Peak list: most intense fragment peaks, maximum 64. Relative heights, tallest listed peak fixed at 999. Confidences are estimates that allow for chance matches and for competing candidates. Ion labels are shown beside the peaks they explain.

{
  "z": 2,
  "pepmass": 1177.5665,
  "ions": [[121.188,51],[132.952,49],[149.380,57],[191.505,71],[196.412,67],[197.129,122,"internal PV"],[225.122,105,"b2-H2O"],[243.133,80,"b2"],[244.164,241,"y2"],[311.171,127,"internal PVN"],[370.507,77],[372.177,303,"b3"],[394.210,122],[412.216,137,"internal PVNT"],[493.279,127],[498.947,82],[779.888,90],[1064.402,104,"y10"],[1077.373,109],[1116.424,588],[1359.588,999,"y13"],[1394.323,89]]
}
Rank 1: EIELPVNTVPVVSDSEDGDDPK, 60%
Neutral mass: 2353.118 Da

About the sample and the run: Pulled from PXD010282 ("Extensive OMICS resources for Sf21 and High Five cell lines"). Species listed for the study: Spodoptera frugiperda and Trichoplusia ni. The sample: strain: High Five; material: cells; extract: tryptic peptides, high pH reversed-phase prefractionated; method: MaxQuant Andromeda peak list, HCD FTMS. Digestion: trypsin. Multiply charged fragments may be listed at their singly charged m/z, since the data were charge-deconvoluted.